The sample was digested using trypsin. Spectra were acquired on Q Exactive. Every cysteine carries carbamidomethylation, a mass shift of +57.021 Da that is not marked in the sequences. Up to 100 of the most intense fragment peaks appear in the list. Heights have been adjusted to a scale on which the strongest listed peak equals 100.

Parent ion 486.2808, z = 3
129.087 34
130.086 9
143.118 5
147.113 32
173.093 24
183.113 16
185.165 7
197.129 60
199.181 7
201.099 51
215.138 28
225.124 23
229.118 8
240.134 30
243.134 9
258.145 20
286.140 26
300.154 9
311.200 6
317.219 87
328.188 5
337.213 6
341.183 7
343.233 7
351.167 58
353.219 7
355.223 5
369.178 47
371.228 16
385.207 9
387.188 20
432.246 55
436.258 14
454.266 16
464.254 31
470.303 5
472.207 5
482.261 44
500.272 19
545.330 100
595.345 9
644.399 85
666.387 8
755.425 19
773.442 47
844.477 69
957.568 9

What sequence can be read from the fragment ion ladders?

The precursor ion (m/z 486.2808, charge 3+) has a neutral mass of 1455.821 Da.

Start at 19.018 (water plus a proton) and follow the y series from the C-terminus:
y1 147.113: +128.095 = K
y3 317.219: +170.106 = maybe A + V, or G + L/I; order not shown
y4 432.246: +115.027 = D
y5 545.330: +113.084 = L/I
y6 644.399: +99.069 = V
y7 773.442: +129.043 = E
y8 844.477: +71.035 = A
y9 957.568: +113.091 = L/I
MH+ minus the last y ion: 499.26 = a gap (residues unknown)

b ions: N-terminus first, starting mass one proton (1.007):
b2 243.134: +242.127 = maybe E + L/I, or K + N; order not shown
b3 300.154: +57.020 = G
b4 387.188: +87.034 = S
b5 500.272: +113.084 = L/I

Partial sequence: {242.127}GSLLAEVLD{170.106}K. L = Leu or Ile.

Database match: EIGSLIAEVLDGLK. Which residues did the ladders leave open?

242.127: EI, 242.127 by calculation
170.106: GL, 170.106 by calculation
The whole peptide comes to 1455.818 Da, against 1455.821 measured.

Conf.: secure, 99%
Peak annotations:
mz,ion
545.330,y5
317.219,y3
644.399,y6
844.477,y8
432.246,y4
773.442,y7
369.178,b4-H2O
482.261,b5-H2O
147.113,y1
240.134,IGS-H2O internal
215.138,a2
286.140,LDG internal
225.124,b2-H2O
387.188,b4
258.145,IGS internal
500.272,b5
755.425,y7-H2O
371.228,IGSL internal
300.154,b3
595.345,b6-H2O
243.134,b2
957.568,y9
130.086,y1-NH3
385.207,VLDG internal
229.118,EV internal
666.387,b7-H2O
328.188,VLD internal